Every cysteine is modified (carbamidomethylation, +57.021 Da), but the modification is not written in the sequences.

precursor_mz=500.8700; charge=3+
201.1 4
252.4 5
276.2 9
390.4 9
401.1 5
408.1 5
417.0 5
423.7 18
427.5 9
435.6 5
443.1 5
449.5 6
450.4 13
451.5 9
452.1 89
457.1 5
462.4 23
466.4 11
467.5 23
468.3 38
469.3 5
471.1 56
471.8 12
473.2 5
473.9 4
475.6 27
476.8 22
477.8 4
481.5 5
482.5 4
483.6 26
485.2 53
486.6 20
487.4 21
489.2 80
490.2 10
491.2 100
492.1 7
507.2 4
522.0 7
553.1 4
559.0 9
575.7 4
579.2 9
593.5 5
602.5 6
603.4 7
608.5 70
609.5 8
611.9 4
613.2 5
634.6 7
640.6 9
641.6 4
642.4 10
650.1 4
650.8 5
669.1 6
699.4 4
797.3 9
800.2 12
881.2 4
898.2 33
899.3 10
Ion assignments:
276.2 y2 +TR
390.4 y3 +N
603.4 y5 +VN
481.5 y8++ +EDN
650.8 y11++ +S[Phospho]DG
201.1 b2 +SL
669.1 b6
898.2 b8 +DN
613.2 b11++ +VNN
800.2 b8-H3PO4
450.4 b9-H3PO4++
507.2 b10-H3PO4++
468.3 prec-H3PO4+++
899.3 b8 13C
Likeliest peptide: SLS[Phospho]DGEDNVNNTR
Match confidence: fairly high, 90%
Other candidates: S[Phospho]LSDGEDNVNNTR (very low, 10%)
Too few site-determining ions to place the modification firmly.
Molecular formula: C54H90N19O29P
Explained intensity: 16%
Bond coverage: 6 of 12
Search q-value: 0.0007
Order taken from the database: S1-L2, S3-G5, D7-N8, V9-N10, T12-R13

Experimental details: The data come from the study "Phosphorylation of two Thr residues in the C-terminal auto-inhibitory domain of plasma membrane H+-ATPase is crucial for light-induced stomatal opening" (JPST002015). The specimen is from Arabidopsis thaliana. The sample: material: guard cell protoplasts; extract: phosphopeptides (HAMMOC enrichment). Proteolytic enzyme: trypsin. Data were collected on LTQ Orbitrap. Fragment tolerance: 0.5 m/z.